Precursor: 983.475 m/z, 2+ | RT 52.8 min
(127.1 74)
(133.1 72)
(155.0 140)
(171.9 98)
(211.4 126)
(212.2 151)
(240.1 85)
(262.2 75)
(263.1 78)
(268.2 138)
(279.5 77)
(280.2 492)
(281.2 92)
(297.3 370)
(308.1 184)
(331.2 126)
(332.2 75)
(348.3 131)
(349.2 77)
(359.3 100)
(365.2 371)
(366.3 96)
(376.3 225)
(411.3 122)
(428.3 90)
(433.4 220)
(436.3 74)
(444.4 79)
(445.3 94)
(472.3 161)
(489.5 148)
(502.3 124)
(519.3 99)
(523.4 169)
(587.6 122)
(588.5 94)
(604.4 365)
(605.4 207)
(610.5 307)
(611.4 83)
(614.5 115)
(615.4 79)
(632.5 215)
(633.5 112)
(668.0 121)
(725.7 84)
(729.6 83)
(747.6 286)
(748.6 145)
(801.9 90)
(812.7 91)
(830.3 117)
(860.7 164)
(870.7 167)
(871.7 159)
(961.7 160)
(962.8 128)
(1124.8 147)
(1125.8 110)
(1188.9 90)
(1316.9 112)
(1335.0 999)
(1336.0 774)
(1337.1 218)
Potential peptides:
* C(cam)FGPGLPLYTLHSSSSDK: high
PTMs: carbamidomethylation on C1 | Formula: C87H132N22O28S | Intensity explained: 57% | Cleavages seen: 13 of 17
Fragment annotation: [(133.1, "a1"), (262.2, "y2"), (280.2, "a2"), (308.1, "b2"), (365.2, "b3"), (366.3, "b3 13C"), (436.3, "y4"), (444.4, "b4-H2O"), (519.3, "b5"), (523.4, "y5"), (604.4, "a6"), (610.5, "y6"), (611.4, "y6 13C"), (614.5, "b6-H2O"), (632.5, "b6"), (633.5, "b6 13C"), (668.0, "y12++"), (729.6, "b7"), (747.6, "y7"), (748.6, "y7 13C"), (830.3, "y16++"), (860.7, "y8"), (961.7, "y9"), (1124.8, "y10"), (1125.8, "y10 13C"), (1316.9, "y12-H2O"), (1335.0, "y12"), (1336.0, "y12 13C")]

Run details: In terms of species, the sample is from Sus scrofa domesticus. Sample conditions: strain: Yorkshire; material: seminal plasma extracellular vesicles; extract: ultracentrifugation-isolated vesicles, urea lysis, FASP trypsin digest. Digested with trypsin. Instrument: Orbitrap Fusion; fragmentation: HCD. Fragment masses are of low resolution, good to about 0.5 m/z.